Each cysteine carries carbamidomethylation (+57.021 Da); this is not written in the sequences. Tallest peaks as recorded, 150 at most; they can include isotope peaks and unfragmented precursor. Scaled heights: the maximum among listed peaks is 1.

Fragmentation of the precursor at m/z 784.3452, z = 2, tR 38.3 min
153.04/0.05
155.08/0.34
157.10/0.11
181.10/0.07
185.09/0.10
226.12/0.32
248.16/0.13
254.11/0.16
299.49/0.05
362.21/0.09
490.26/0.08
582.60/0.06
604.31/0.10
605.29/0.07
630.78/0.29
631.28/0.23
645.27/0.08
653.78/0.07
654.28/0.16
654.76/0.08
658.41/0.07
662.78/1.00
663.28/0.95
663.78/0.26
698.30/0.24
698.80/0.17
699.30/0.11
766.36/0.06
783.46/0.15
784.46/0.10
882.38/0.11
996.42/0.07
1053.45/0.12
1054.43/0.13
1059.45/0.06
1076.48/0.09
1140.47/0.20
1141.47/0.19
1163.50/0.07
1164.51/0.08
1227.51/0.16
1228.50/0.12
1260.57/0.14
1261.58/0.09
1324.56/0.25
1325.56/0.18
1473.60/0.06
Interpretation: ATAPSSGNM(+15.99)MNQNTK
Posterior probability: 50%
Other candidates: ATAPSSGNMM(+15.99)NQNTK (confidence 50%)
Too few site-determining ions to place the modification firmly.
Source protein: Outer membrane protein c (oprC, O66812)
What each peak is (top candidate):
* 248.16 = y2
* 362.21 = y3
* 490.26 = y4
* 604.31 = y5
* 882.38 = y7
* 996.42 = y8
* 1053.45 = y9
* 1140.47 = y10
* 1227.51 = y11
* 1324.56 = y12
* 662.78 = y12(2+)
* 698.30 = y13(2+)
* 1076.48 = y10-CH4SO
* 1260.57 = y12-CH4SO
* 630.78 = y12-CH4SO(2+)
* 653.78 = y12-H2O(2+)
* 654.28 = y12-NH3(2+)
* 155.08 = b2-H2O
* 226.12 = b3-H2O
* 157.10 = internal PS-CO
* 185.09 = internal PS
* 631.28 = y12-CH4SO(2+) iso1
* 663.28 = y12(2+) iso1
* 663.78 = y12(2+) iso2
* 698.80 = y13(2+) iso1
* 699.30 = y13(2+) iso2
* 1141.47 = y10 iso1
* 1261.58 = y12-CH4SO iso1
* 1325.56 = y12 iso1

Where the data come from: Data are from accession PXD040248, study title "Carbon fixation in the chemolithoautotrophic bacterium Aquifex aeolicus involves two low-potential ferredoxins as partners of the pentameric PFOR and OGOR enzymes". The sample material stems from Aquifex aeolicus. Proteolytic enzyme: trypsin. Fragmentation: HCD; instrument: Q Exactive.